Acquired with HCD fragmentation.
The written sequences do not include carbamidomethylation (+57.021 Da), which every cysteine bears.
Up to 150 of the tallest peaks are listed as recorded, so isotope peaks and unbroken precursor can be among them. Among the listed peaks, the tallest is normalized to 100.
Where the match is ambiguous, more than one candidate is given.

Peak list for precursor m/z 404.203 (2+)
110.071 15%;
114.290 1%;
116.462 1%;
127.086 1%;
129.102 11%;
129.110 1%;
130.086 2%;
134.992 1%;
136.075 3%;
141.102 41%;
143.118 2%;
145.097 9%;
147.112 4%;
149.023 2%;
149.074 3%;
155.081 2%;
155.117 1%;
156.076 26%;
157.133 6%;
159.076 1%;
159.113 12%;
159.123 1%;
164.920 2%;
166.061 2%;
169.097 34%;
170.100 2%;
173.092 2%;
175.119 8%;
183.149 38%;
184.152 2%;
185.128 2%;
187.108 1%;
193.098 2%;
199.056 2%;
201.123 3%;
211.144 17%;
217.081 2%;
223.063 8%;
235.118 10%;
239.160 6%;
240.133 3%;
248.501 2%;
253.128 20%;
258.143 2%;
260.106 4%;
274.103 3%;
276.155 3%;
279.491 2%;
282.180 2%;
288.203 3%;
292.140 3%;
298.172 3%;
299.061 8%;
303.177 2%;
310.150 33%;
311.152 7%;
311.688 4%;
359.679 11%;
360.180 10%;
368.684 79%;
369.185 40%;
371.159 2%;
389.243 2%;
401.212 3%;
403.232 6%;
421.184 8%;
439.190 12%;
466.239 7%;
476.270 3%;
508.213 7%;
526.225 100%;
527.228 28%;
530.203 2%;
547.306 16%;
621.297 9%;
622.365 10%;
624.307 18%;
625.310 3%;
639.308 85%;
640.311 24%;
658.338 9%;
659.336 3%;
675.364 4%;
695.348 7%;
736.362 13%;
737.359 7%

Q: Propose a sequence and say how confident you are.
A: APLSEGPH
Estimated confidence: 99%

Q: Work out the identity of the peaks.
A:
110.071 → immonium H
127.086 → internal GP-CO
141.102 → a2
155.081 → internal GP
156.076 → y1
169.097 → b2
170.100 → b2 isotope
183.149 → internal PL-CO
184.152 → internal PL-CO isotope
201.123 → internal LS
211.144 → internal PL
217.081 → internal SE
235.118 → y2-H2O
253.128 → y2
274.103 → internal SEG
282.180 → b3
292.140 → y3-H2O
310.150 → y3
311.152 → y3 isotope
359.679 → y7-H2O++
360.180 → y7-H2O++ isotope
368.684 → y7++
369.185 → y7++ isotope
421.184 → y4-H2O
439.190 → y4
508.213 → y5-H2O
526.225 → y5
527.228 → y5 isotope
621.297 → y6-H2O
639.308 → y6
640.311 → y6 isotope
736.362 → y7
737.359 → y7 isotope